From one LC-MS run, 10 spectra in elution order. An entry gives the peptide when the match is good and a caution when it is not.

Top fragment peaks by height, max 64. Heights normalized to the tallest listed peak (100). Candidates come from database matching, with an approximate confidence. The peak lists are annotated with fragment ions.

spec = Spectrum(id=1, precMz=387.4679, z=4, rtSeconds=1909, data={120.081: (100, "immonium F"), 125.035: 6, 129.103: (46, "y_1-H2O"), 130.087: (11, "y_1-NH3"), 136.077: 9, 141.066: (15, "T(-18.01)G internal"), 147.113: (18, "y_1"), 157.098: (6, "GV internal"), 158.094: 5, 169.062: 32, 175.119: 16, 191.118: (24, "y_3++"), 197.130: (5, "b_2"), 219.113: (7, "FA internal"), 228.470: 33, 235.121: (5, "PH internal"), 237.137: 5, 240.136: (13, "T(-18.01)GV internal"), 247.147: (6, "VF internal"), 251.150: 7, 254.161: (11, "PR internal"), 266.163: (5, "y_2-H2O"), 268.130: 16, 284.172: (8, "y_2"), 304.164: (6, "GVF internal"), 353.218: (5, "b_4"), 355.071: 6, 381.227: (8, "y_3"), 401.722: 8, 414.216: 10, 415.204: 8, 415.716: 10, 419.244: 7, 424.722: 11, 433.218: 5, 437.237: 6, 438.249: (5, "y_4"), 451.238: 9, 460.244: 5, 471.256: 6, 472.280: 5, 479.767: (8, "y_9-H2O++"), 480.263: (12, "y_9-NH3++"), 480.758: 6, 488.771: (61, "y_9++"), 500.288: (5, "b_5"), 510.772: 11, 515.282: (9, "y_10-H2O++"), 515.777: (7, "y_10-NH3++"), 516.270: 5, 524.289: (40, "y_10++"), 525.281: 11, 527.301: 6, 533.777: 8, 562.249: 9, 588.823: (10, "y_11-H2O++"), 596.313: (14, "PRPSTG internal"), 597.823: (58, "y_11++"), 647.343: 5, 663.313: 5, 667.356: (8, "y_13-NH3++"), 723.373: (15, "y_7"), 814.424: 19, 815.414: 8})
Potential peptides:
- LT(-18.01)GVFAPRPSTGPHK (prob. 85%)
- something else (prob. 15%)
Mods: dehydration on T2
Formula: C71H111N21O18
Explained intensity: 63%
Order not shown by the fragments: L1-T2, G3-V4, P7-R8, P9-T11

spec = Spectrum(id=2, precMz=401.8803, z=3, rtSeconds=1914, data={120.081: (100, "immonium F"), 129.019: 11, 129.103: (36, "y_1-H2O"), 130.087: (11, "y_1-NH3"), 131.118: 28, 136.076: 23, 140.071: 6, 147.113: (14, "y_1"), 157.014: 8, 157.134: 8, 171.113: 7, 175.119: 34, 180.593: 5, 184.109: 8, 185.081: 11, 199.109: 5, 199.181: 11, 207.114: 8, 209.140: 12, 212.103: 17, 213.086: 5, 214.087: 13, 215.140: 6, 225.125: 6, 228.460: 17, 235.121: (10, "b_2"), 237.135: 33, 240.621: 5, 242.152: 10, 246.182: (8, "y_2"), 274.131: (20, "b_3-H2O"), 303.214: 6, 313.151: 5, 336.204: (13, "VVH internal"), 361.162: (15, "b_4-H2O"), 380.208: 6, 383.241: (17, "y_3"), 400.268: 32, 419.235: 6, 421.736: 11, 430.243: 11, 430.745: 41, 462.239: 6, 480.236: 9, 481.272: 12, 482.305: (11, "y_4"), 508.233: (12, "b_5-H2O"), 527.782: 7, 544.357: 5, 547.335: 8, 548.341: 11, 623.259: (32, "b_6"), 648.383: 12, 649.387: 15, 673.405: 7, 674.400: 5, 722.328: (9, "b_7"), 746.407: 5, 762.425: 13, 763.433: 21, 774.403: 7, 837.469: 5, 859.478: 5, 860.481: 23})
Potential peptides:
- HPGSFD(-18.01)VVHVK (prob. 60%)
- HPGS(-18.01)FDVVHVK (prob. 25%)
These differ only in where the modification sits.

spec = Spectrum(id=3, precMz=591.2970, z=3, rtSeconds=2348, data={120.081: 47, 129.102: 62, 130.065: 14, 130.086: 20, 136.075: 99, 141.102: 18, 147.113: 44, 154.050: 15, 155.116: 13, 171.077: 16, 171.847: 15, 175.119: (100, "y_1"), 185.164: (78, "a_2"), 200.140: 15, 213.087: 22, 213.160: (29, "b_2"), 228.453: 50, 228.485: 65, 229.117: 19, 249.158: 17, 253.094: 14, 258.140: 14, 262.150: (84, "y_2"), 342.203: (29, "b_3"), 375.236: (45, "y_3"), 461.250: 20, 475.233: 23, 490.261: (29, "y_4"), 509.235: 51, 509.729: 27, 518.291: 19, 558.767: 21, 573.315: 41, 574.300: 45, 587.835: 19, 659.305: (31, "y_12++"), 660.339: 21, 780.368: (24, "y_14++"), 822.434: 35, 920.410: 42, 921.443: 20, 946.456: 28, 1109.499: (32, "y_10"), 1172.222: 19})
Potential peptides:
- IVELAHSGARPC(+47.98)DISR (prob. 80%)
- something else (prob. 20%)

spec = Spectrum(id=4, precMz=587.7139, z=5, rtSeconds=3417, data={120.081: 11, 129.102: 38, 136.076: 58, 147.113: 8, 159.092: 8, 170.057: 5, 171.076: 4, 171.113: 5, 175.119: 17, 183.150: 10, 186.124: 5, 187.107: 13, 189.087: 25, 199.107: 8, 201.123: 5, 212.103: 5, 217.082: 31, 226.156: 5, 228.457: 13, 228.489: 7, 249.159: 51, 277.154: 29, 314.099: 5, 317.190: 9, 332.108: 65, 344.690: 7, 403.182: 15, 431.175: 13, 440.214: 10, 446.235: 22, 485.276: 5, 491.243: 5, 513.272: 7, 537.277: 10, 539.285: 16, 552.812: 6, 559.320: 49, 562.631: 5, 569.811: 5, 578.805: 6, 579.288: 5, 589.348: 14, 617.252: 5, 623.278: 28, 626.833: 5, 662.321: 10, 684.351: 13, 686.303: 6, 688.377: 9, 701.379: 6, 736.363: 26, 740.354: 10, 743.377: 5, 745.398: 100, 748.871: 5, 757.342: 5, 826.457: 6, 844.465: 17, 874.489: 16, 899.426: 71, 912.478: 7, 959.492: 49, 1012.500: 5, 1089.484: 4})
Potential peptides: not identified

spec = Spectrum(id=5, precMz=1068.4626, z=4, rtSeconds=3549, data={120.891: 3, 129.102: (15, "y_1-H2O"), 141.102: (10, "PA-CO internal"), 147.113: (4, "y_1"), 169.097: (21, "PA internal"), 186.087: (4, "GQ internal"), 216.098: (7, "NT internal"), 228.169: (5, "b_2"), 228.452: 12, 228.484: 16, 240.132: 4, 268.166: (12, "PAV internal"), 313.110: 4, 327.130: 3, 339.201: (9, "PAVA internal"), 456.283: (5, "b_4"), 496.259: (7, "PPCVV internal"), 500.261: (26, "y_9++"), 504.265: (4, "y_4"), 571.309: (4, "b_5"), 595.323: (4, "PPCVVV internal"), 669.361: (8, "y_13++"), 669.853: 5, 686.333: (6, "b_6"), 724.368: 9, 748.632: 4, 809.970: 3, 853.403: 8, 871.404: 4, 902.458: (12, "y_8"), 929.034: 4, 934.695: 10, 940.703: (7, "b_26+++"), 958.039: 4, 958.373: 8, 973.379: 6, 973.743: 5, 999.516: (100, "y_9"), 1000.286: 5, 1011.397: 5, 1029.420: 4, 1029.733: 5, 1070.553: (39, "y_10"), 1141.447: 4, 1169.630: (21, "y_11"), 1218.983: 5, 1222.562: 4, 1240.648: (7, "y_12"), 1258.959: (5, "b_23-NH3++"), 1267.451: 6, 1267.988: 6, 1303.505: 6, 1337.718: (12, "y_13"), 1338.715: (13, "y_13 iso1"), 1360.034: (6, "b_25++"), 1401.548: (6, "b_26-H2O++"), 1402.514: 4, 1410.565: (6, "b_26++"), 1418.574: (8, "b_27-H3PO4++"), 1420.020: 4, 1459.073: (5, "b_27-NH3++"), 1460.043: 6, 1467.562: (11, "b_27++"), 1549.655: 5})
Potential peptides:
- VKLDDDSDDDEESKEGQES(+79.97)SSSAANTNPAVAPPCVVVEEK (prob. 15%)
- VKLDDDSDDDEESKEGQESS(+79.97)SSAANTNPAVAPPCVVVEEK (prob. 15%)
- VKLDDDSDDDEESKEGQESSSS(+79.97)AANTNPAVAPPCVVVEEK (prob. 15%)
- VKLDDDSDDDEESKEGQESSS(+79.97)SAANTNPAVAPPCVVVEEK (prob. 15%)
- something else (prob. 40%)
These differ only in where the modification sits.

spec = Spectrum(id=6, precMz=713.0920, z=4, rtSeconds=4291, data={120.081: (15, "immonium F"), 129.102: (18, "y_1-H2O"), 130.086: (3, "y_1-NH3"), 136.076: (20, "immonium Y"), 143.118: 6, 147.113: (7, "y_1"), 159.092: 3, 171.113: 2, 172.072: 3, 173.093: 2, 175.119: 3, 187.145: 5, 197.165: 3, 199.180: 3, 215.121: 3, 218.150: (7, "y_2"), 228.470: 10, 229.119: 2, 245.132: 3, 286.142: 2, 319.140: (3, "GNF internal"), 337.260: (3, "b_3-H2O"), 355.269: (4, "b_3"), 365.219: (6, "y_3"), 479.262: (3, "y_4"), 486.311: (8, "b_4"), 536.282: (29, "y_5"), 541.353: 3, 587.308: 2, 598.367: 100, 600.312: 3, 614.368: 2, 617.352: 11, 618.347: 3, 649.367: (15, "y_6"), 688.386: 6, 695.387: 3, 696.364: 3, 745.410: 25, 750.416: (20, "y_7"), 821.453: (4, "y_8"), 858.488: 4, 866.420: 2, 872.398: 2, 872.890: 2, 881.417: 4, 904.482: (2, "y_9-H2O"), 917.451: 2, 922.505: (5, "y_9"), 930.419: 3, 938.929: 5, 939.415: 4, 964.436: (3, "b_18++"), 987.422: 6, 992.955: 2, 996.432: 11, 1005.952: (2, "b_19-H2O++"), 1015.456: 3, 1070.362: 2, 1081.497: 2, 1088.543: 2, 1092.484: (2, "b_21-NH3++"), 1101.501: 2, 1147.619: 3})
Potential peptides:
- KLLMM(+15.99)AGID(-18.01)DCYTSARGCTATLGNFAK (prob. 10%)
- KLLMM(+15.99)AGIDD(-18.01)CYTSARGCTATLGNFAK (prob. 10%)
- KLLMM(+15.99)AGIDDCYT(-18.01)SARGCTATLGNFAK (prob. 10%)
- KLLMM(+15.99)AGIDDCYTS(-18.01)ARGCTATLGNFAK (prob. 5%)
- something else (prob. 65%)
These differ only in where the modification sits.

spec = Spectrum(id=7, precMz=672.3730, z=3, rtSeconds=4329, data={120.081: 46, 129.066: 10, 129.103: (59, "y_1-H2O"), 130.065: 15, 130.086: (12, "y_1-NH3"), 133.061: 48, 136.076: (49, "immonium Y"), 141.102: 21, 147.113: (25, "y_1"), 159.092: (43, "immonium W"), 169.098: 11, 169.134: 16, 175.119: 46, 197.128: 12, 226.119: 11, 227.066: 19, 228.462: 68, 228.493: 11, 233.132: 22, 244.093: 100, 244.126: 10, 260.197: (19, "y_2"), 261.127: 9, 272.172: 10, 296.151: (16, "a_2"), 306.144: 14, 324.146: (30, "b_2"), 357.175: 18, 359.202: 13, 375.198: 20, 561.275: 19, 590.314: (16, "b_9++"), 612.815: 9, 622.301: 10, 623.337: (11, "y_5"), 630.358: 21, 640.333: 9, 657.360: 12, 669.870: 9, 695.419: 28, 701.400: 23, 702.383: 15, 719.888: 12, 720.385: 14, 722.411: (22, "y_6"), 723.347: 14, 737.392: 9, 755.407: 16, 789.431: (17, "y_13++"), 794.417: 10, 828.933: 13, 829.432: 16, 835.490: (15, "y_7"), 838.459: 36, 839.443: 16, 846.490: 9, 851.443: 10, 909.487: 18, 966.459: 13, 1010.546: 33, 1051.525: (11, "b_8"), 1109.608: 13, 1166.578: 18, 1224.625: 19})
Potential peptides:
- HWIKEELDKIVAYELK at M+1 (prob. 99%)
Mods: none
Formula: C95H148N22O26
Explained intensity: 26%
Protein match: Transcription initiation factor TFIID subunit 2 (TAF2, Q6P1X5)
Order not shown by the fragments: H1-W2, K4-D8, A12-E14

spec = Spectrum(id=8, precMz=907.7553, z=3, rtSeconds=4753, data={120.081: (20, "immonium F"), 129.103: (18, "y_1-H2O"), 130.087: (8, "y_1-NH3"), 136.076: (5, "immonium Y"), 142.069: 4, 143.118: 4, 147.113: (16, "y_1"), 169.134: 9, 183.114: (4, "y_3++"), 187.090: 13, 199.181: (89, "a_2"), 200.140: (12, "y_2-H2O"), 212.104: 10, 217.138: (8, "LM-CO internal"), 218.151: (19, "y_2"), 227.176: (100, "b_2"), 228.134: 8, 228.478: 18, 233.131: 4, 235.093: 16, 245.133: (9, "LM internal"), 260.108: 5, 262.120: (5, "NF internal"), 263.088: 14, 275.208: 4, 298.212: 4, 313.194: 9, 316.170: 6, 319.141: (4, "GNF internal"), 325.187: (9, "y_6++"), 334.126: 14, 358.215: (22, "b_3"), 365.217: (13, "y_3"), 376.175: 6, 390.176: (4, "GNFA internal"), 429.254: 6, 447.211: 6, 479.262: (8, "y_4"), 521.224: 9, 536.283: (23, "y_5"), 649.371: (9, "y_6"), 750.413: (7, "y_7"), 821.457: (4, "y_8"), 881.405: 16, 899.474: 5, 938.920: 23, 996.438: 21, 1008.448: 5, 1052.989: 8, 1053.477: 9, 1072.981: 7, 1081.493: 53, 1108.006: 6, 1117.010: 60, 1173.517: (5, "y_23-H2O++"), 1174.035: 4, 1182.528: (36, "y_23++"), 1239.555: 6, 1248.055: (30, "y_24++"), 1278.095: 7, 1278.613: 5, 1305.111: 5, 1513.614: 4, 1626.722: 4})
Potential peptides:
- LLMM(+15.99)AGIDD(-18.01)CYTSARGCTATLGNFAK (prob. 10%)
- LLMM(+15.99)AGID(-18.01)DCYTSARGCTATLGNFAK (prob. 10%)
- LLMM(+15.99)AGIDDCYT(-18.01)SARGCTATLGNFAK (prob. 5%)
- LLMM(+15.99)AGIDDCYTSARGCT(-18.01)ATLGNFAK (prob. 5%)
- something else (prob. 70%)
These differ only in where the modification sits.

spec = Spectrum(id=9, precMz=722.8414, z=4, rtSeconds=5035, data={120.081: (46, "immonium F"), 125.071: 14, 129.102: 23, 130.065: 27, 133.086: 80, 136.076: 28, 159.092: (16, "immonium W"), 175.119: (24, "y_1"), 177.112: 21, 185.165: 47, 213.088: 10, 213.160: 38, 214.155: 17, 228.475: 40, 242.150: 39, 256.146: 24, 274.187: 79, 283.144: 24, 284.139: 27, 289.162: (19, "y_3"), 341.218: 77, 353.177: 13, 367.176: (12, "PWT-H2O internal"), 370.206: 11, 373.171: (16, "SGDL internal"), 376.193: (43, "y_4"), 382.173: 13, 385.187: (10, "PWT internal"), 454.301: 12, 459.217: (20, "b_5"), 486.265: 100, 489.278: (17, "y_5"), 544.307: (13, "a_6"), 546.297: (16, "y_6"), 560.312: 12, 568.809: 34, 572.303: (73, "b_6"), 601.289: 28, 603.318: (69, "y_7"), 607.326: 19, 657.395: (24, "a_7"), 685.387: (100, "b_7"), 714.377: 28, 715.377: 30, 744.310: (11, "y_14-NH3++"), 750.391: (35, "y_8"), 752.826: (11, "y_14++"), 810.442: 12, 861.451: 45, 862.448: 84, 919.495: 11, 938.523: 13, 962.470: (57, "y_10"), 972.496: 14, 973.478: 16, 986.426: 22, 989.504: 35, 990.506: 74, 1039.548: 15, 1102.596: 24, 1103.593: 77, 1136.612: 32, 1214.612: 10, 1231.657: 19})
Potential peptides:
- KASGDLIPWTVSEQFQDPDFGGLSGGR plus an aluminium ion in place of three protons (+23.958 Da), site not determined (prob. 40%)
- something else (prob. 60%)

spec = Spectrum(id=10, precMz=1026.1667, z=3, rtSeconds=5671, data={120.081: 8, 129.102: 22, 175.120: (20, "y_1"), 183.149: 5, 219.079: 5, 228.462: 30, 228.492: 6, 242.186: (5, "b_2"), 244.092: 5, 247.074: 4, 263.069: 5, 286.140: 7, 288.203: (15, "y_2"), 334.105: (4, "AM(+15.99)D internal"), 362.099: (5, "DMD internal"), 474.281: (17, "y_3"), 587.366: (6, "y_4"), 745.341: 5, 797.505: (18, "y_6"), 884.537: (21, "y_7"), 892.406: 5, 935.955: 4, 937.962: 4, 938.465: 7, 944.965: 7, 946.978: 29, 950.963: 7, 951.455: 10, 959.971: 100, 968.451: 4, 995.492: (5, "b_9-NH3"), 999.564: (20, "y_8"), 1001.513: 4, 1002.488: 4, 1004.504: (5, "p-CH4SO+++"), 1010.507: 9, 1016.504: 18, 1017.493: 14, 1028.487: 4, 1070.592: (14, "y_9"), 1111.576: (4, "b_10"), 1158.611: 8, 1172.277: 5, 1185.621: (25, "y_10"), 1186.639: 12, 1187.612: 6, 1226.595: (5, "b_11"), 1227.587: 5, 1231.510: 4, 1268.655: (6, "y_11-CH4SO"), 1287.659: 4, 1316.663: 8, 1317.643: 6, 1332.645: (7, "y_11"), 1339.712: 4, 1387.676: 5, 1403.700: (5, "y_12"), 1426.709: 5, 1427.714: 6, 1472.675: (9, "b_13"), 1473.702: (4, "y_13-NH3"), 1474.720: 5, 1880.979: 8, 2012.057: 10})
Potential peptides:
- KIPLMNGEEVDMDLSAM(+15.99)DADSPLLWIR at M+1 (prob. 95%)
Mods: oxidation on M17
Formula: C133H215N33O44S3
Explained intensity: 34%
Protein match: Transcription initiation factor TFIID subunit 2 (TAF2, Q6P1X5)
Order not shown by the fragments: K1-I2, P3-V10, M12-D13, L14-S15, P22-L23

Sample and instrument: Sample from Homo sapiens. Recorded for this sample: strain: HEK-293T; material: nuclear extract; extract: mNeonGreen-Trap immunoprecipitation. Protein cleavage by trypsin. The instrument was Orbitrap Exploris 480, and the fragmentation method was HCD.